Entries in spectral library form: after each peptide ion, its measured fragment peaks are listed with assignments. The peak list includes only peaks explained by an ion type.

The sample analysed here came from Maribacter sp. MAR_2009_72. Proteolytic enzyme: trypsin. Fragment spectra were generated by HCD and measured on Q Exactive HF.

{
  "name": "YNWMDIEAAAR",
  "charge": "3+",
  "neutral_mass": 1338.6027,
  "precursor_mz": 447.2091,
  "mz_values": [517.27,499.26,464.19,433.15,388.23,317.19,278.11,246.16,229.13,175.12,159.09,158.09,136.08,102.06],
  "intensity_values": [58,19,24,15,100,37,32,23,12,69,23,17,49,44],
  "ann": ["y5","y5-H2O","b3","int(WMD)","y4","y3","b2","y2","y2-NH3","y1","W immonium","y1-NH3","Y immonium","E immonium"]
}
Confidence: high, 99%

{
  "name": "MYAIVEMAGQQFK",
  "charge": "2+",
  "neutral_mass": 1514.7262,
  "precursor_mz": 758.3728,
  "mz_values": [1221.63,1150.59,1037.51,938.44,920.43,809.40,678.36,661.33,607.32,590.29,550.30,533.27,479.23,451.24,422.24,405.21,404.23,366.15,348.19,295.11,294.18,267.12,257.12,235.11,229.12,213.16,201.12,185.16,185.13,157.13,147.11,136.08,130.09,129.10,120.08],
  "intensity_values": [18,16,60,44,7,30,23,4,29,4,5,6,8,14,10,9,7,100,9,67,8,71,6,9,7,4,6,6,9,10,13,26,7,25,22],
  "ann": ["y11","y10","y9","y8","y8-H2O","y7","y6","y6-NH3","y5","y5-NH3","y4","y4-NH3","b4","a4","y3","y3-NH3","y3-H2O","b3","int(YAI)","b2","y2","a2","int(QQ)","int(YA)","int(VE)","int(IV)","int(VE-CO)","int(IV-CO)","int(AI)","int(AI-CO)","y1","Y immonium","y1-NH3","y1-H2O","F immonium"]
}
Confidence: high, 99%